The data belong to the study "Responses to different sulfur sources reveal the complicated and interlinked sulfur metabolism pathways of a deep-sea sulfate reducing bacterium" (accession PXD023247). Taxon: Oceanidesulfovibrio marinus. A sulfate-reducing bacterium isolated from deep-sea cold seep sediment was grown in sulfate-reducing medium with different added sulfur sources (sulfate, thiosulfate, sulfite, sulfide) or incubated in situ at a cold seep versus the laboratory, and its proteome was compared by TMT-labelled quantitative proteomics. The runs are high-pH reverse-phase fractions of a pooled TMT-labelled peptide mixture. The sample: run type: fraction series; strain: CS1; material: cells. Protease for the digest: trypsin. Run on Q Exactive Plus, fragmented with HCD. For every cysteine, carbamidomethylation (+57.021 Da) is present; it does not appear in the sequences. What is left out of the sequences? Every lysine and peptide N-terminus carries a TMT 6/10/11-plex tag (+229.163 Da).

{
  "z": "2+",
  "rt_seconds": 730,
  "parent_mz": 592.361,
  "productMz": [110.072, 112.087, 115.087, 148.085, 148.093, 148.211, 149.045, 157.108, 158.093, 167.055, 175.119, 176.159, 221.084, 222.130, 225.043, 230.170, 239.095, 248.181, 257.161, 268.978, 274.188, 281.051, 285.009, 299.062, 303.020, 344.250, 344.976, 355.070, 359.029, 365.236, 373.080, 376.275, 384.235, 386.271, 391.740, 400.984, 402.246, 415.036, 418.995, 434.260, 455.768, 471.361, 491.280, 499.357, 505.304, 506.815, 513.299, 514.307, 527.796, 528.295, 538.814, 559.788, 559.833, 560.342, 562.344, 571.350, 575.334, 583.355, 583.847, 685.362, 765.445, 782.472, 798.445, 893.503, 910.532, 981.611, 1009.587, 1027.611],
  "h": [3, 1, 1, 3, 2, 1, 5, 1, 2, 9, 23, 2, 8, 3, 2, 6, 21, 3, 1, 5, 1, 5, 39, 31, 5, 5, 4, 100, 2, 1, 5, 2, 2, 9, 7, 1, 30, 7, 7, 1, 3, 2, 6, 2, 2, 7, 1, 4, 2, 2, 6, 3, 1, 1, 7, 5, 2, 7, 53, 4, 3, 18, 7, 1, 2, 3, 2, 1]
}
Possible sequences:
1) RIPADQVR | strong
Modified residues: only the fixed ones | Chemical formula: C48[13C]4H91N16[15N]O14 | Calculated mass: 1182.7036 Da | Explained intensity: 36% | Bond coverage: 5 of 7 | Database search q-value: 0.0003 | Observed mass: 1182.707 Da | Residues whose order the peaks leave open: P3-D5
Peak assignments:
- 112.087: imm. R-NH3
- 157.108: y1-H2O
- 158.093: y1-NH3
- 175.119: y1
- 230.170: cleaved tag
- 257.161: y2-NH3
- 274.188: y2
- 384.235: y3-H2O
- 386.271: b1
- 391.740: b5^2
- 402.246: y3
- 455.768: b6^2
- 471.361: a2
- 499.357: b2
- 505.304: b7^2
- 583.355: precursor-H2O^2
- 583.847: precursor-NH3^2
- 685.362: y6
- 765.445: b5-NH3
- 782.472: b5
- 798.445: y7
- 893.503: b6-NH3
- 910.532: b6